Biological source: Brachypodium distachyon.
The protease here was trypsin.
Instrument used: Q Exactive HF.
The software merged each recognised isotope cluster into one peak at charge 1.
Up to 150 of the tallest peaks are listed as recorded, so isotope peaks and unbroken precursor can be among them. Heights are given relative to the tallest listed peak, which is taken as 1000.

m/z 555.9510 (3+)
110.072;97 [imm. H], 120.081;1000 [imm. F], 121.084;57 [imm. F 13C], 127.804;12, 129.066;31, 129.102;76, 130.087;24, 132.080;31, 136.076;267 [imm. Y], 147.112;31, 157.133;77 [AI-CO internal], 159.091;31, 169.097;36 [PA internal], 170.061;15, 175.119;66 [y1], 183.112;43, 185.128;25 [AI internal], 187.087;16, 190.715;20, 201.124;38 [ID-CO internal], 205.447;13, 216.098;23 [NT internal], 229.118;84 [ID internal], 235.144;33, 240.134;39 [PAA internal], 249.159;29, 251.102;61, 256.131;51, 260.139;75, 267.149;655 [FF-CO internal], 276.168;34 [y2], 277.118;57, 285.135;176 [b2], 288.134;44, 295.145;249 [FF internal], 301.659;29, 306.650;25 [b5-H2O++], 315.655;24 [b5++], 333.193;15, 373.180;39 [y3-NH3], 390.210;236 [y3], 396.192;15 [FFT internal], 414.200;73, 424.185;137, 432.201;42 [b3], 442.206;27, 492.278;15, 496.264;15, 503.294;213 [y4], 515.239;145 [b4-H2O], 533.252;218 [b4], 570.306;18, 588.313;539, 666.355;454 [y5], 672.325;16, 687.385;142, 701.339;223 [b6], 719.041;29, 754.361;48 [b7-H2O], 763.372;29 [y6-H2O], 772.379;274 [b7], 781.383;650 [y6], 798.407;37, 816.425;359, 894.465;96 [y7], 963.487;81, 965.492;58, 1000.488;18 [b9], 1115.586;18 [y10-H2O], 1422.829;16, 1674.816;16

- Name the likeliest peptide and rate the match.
    HFFTPAAIDYLNTR (confident, 99%)

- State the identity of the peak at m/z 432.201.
  It is b3 at m/z 432.201: the first 3 residues (HFF), charge 1+.